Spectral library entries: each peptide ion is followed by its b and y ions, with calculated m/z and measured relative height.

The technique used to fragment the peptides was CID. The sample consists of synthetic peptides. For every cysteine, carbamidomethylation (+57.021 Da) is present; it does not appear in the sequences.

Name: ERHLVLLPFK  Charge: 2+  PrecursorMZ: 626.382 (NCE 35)
<peaks>
m/z 286.151: 3 b2
m/z 294.181: 7 y2
m/z 374.727: 4 b6 2+
m/z 391.234: 54 y3
m/z 423.210: 2 b3
m/z 431.269: 8 b7 2+
m/z 479.795: 6 b8 2+
m/z 504.318: 15 y4
m/z 536.294: 5 b4
m/z 553.329: 4 b9 2+
m/z 561.861: 35 y9 2+
m/z 617.402: 46 y5
m/z 635.362: 9 b5
m/z 716.471: 4 y6
m/z 748.446: 18 b6
m/z 829.555: 2 y7
m/z 861.531: 100 b7
m/z 966.614: 7 y8
m/z 1105.652: 9 b9
</peaks>

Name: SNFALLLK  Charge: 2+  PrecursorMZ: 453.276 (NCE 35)
<peaks>
m/z 147.113: 7 y1
m/z 202.082: 39 b2
m/z 260.197: 13 y2
m/z 349.151: 17 b3
m/z 352.739: 5 y6 2+
m/z 373.281: 21 y3
m/z 409.760: 4 y7 2+
m/z 420.188: 4 b4
m/z 486.365: 32 y4
m/z 533.272: 6 b5
m/z 557.402: 45 y5
m/z 646.356: 5 b6
m/z 704.471: 100 y6
m/z 759.440: 6 b7
m/z 818.513: 1 y7
</peaks>

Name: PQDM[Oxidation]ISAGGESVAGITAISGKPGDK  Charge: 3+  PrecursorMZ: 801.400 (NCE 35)
<peaks>
m/z 226.119: 2 b2
m/z 272.658: 1 y5 2+
m/z 319.161: 2 y3
m/z 341.146: 9 b3
m/z 401.227: 4 y8 2+
m/z 416.214: 41 y4
m/z 436.745: 5 y9 2+
m/z 487.269: 9 y10 2+
m/z 488.181: 13 b4
m/z 544.309: 7 y5
m/z 572.322: 13 y12 2+
m/z 601.265: 67 b5
m/z 607.841: 21 y13 2+
m/z 657.375: 7 y14 2+
m/z 688.297: 62 b6
m/z 700.891: 18 y15 2+
m/z 759.334: 22 b7
m/z 765.412: 19 y16 2+
m/z 793.923: 11 y17 2+
m/z 816.356: 6 b8
m/z 822.434: 30 y18 2+
m/z 872.484: 32 y9
m/z 873.377: 20 b9
m/z 901.468: 91 y20 2+
m/z 958.010: 24 y21 2+
m/z 973.531: 76 y10
m/z 993.994: 5 b21 2+
m/z 1002.420: 19 b10
m/z 1031.528: 24 y22 2+
m/z 1042.520: 4 b22 2+
m/z 1071.031: 20 b23 2+
m/z 1086.615: 12 y11
m/z 1089.452: 100 b11
m/z 1128.544: 26 b24 2+
m/z 1143.637: 30 y12
m/z 1153.071: 8 y24 2+
m/z 1188.520: 10 b12
m/z 1214.674: 23 y13
m/z 1259.557: 10 b13
m/z 1313.742: 2 y14
m/z 1316.579: 17 b14
m/z 1400.774: 2 y15
m/z 1429.663: 6 b15
m/z 1601.748: 1 b17
m/z 1714.832: 1 b18
</peaks>

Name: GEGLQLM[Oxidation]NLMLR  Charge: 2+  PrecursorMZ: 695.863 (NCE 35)
<peaks>
m/z 244.093: 11 b3
m/z 288.203: 30 y2
m/z 357.177: 20 b4
m/z 419.243: 59 y3
m/z 453.749: 18 y7 2+
m/z 485.235: 14 b5
m/z 517.778: 23 y8 2+
m/z 532.328: 18 y4
m/z 574.320: 25 y9 2+
m/z 598.320: 20 b6
m/z 602.831: 48 y10 2+
m/z 646.370: 43 y5
m/z 667.352: 61 y11 2+
m/z 745.355: 14 b7
m/z 793.406: 64 y6
m/z 859.398: 7 b8
m/z 906.490: 100 y7
m/z 972.482: 23 b9
m/z 1034.549: 73 y8
m/z 1103.522: 20 b10
m/z 1147.633: 5 y9
m/z 1204.654: 7 y10
m/z 1216.606: 27 b11
</peaks>

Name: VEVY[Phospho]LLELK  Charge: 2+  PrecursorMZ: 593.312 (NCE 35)
<peaks>
m/z 229.118: 32 b2
m/z 260.197: 9 y2
m/z 328.187: 5 b3
m/z 389.239: 12 y3
m/z 479.256: 38 y7 2+
m/z 502.324: 8 y4
m/z 543.778: 8 y8 2+
m/z 571.216: 6 b4
m/z 615.408: 8 y5
m/z 684.300: 5 b5
m/z 797.384: 9 b6
m/z 858.437: 36 y6
m/z 926.427: 10 b7
m/z 957.506: 100 y7
m/z 1039.511: 5 b8
m/z 1086.548: 1 y8
</peaks>

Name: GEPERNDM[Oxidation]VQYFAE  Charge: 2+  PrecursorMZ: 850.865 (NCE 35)
<peaks>
m/z 366.166: 6 y3
m/z 413.167: 4 b4
m/z 529.229: 9 y4
m/z 569.268: 2 b5
m/z 657.288: 9 y5
m/z 668.285: 16 b11 2+
m/z 683.311: 3 b6
m/z 741.820: 73 b12 2+
m/z 756.356: 4 y6
m/z 757.833: 46 y12 2+
m/z 777.338: 100 b13 2+
m/z 798.338: 5 b7
m/z 822.354: 2 y13 2+
m/z 903.392: 2 y7
m/z 945.373: 5 b8
m/z 1044.442: 14 b9
m/z 1172.500: 22 b10
m/z 1288.563: 6 y10
m/z 1335.563: 19 b11
m/z 1482.632: 2 b12
</peaks>